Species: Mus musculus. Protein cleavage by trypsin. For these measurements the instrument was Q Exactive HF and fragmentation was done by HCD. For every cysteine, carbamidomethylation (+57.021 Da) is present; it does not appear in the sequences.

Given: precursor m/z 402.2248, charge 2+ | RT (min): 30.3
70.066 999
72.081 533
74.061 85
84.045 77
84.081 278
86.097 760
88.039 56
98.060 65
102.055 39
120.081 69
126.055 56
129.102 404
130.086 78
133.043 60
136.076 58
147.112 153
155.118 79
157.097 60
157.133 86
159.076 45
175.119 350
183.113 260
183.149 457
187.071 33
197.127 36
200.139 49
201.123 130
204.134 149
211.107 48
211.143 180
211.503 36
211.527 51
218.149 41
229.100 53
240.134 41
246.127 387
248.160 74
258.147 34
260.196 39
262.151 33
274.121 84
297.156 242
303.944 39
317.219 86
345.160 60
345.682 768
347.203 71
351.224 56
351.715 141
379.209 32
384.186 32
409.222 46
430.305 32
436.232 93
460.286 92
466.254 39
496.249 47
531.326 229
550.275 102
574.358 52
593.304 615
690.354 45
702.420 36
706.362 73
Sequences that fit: {"LPPSFSR": "99%"}
PTMs: none | Monoisotopic mass: 802.4337 Da | Error: +1.6 ppm | Explained intensity: 48% | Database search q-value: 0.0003 | Protein: Titin (Ttn, A2ASS6) | Protein positions: 8943-8949
Matched peaks:
y1	175.119
y2	262.151
y3	409.222
y4	496.249
y5	593.304
y5²⁺	297.156
y6	690.354
y6²⁺	345.682
b2	211.143
a2	183.149
immonium P	70.066
immonium L/I	86.097
immonium F	120.081
Looks chimeric with: VGVNGFGR, 2+, precursor 403.22. Ions: b2 157.097, y3 379.209, y4 436.232, y5 550.275, y7 706.362